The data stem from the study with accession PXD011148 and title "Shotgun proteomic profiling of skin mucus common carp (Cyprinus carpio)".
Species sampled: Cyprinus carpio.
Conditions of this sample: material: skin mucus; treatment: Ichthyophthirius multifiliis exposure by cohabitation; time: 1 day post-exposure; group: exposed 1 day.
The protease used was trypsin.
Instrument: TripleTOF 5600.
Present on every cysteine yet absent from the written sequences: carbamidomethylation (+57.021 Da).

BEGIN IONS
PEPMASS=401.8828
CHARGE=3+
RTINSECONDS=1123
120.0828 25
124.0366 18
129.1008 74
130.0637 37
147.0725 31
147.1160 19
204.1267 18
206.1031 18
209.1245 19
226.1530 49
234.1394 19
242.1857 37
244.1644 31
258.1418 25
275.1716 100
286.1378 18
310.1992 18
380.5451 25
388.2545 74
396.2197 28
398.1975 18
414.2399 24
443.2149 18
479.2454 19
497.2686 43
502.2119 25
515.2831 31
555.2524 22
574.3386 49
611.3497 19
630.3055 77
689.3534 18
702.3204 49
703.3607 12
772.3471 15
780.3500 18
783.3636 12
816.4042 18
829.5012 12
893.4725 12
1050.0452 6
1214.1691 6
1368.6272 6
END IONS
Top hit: KPTSTDWLKQ (prob. 0.99)
PTMs: none
Error: -2.5 ppm
Bonds covered: 6 of 9
Measured neutral mass: 1202.627 Da
Order not shown by the fragments: K1-P2, T3-S4, K9-Q10
Annotation:
| m/z | ion |
|---|---|
| 275.1716 | y2+ |
| 388.2545 | y3+ |
| 574.3386 | y4+ |
| 689.3534 | y5+ |
| 226.1530 | b2+ |
| 414.2399 | b4+ |
| 515.2831 | b5+ |
| 258.1418 | b5++ |
| 630.3055 | b6+ |
| 816.4042 | b7+ |
| 209.1245 | b2-NH3+ |
| 396.2197 | b4-H2O+ |
| 497.2686 | b5-H2O+ |
| 242.1857 | int(LK) |
| 286.1378 | int(PTS) |
| 502.2119 | int(PTSTD) |